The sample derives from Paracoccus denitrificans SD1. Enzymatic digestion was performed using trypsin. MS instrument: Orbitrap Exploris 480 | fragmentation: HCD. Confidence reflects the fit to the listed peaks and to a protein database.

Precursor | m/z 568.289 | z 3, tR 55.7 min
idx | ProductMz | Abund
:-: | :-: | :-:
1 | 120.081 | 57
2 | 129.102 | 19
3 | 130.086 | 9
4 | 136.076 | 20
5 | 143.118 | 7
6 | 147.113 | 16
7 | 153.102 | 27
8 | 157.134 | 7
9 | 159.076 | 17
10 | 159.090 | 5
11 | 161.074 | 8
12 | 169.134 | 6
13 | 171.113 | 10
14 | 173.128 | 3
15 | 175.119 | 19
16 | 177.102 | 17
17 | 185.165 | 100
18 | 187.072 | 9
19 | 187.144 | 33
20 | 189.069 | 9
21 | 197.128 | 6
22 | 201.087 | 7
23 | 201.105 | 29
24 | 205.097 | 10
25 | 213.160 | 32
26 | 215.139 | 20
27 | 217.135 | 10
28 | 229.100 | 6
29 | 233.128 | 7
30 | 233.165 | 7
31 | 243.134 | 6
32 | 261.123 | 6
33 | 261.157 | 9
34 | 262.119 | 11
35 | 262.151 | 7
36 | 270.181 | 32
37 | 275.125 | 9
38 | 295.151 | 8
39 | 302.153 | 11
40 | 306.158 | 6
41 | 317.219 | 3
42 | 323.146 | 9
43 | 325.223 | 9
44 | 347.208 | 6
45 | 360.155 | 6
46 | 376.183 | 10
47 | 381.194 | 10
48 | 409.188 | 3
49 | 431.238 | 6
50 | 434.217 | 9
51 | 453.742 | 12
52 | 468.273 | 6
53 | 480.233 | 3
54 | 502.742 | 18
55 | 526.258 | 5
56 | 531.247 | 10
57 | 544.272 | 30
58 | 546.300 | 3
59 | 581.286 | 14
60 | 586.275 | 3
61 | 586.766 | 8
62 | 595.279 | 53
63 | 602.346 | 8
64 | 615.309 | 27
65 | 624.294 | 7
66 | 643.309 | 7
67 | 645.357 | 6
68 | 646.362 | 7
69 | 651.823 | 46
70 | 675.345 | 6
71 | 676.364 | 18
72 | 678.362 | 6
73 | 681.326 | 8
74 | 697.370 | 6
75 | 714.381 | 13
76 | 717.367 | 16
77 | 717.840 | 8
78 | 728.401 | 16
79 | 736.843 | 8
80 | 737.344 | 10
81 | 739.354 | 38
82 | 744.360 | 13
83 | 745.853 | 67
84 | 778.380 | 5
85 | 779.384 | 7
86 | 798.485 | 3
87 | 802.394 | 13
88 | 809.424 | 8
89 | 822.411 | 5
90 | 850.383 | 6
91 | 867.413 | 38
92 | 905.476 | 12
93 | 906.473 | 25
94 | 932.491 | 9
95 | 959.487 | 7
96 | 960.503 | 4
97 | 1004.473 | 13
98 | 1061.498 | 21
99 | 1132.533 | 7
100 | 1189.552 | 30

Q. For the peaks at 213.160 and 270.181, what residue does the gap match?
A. That is a gap of 57.021, so it matches glycine (G) (residue mass 57.021).

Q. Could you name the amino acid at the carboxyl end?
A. That is arginine (R).

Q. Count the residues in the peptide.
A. Length: 16 residues.

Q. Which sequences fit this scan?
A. VLGMIGAGHQSAFQMR
Match probability: 0.99

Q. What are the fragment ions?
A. 120.08 -> imm. F; 143.12 -> int. LG-CO; 159.08 -> int. SA; 161.07 -> int. GM-CO; 171.11 -> int. LG; 175.12 -> y1; 185.17 -> a2; 189.07 -> int. GM; 213.16 -> b2; 270.18 -> b3; 302.15 -> int. LGM; 306.16 -> y2; 323.15 -> int. GHQ; 434.22 -> y3; 502.74 -> y8^2; 531.25 -> y9^2; 581.29 -> y4; 586.28 -> y11-H2O^2; 586.77 -> y11-NH3^2; 595.28 -> y11^2; 643.31 -> y12-NH3^2; 651.82 -> y12^2; 736.84 -> y14-H2O^2; 737.34 -> y14-NH3^2; 739.35 -> y6; 745.85 -> y14^2; 802.39 -> y15^2; 850.38 -> y7-NH3; 867.41 -> y7; 1004.47 -> y8; 1061.50 -> y9; 1132.53 -> y10; 1189.55 -> y11

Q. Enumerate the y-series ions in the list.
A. y1, y2, y3, y4, y6, y7, y8, y9, y10, y11, y12, y14 and y15.